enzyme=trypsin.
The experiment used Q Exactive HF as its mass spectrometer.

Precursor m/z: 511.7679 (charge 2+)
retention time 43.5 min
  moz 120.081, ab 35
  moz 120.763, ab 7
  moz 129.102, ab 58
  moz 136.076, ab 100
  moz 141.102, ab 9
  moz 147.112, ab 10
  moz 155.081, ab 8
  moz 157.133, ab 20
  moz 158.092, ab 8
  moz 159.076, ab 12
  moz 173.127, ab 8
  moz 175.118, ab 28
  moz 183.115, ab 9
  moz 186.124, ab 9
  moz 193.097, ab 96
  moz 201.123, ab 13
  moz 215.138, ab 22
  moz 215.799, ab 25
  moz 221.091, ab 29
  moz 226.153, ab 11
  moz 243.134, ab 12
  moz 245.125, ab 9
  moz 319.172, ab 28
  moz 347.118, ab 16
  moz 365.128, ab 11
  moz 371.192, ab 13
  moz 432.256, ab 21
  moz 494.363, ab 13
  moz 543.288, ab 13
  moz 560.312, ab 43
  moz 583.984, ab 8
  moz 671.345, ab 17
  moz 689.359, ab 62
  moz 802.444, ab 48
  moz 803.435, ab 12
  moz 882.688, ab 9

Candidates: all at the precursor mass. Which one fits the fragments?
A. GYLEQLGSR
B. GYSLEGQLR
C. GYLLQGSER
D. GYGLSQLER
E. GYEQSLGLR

GYLEQLGSR, candidate A. Number of matched b and y ions: 7 for A, 3 for B, 4 for C, 3 for D and 3 for E.

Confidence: 0.99
Fragment assignments:
immonium Y 136.076
y1-NH3 158.092
y1 175.118
a2 193.097
int. LE-CO 215.138
b2 221.091
int. LE 243.134
y2-NH3 245.125
y3 319.172
int. LEQ 371.192
y4 432.256
y5-NH3 543.288
y5 560.312
y6-H2O 671.345
y6 689.359
y7 802.444